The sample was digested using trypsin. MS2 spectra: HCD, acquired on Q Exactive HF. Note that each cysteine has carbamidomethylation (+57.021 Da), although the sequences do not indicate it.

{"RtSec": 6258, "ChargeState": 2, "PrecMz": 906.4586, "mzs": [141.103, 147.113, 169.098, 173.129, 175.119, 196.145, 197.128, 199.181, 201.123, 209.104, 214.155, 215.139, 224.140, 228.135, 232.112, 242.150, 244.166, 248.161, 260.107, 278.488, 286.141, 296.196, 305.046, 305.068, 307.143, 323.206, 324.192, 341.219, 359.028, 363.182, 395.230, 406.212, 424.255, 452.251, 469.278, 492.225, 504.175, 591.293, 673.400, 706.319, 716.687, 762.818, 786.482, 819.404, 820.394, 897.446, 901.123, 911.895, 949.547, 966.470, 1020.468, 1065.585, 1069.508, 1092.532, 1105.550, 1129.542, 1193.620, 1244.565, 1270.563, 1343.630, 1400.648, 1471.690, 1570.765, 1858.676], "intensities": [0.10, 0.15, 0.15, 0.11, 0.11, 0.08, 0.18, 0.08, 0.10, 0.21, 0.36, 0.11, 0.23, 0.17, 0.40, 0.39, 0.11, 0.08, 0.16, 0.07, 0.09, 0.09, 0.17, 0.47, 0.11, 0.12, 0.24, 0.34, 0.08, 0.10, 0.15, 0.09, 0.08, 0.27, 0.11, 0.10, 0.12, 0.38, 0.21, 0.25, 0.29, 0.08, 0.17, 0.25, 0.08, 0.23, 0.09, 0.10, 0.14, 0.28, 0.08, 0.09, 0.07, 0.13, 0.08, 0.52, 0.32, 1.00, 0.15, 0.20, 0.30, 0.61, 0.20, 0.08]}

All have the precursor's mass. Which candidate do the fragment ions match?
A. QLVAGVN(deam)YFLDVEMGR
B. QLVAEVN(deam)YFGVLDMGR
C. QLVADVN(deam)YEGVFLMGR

Best fit: A

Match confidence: 0.99
Assigned peaks: 175.12 is y1, 214.16 is a2, 224.14 is b2-H2O, 228.14 is internal VAG, 242.15 is b2, 323.21 is b3-H2O, 324.19 is b3-NH3, 341.22 is b3, 363.18 is y3, 395.23 is b4-NH3, 452.25 is b5-NH3, 469.28 is b5, 492.23 is y4, 591.29 is y5, 706.32 is y6, 819.40 is y7, 897.45 is precursor-H2O 2+, 966.47 is y8, 1129.54 is y9, 1244.57 is y10, 1343.63 is y11, 1400.65 is y12, 1471.69 is y13, 1570.77 is y14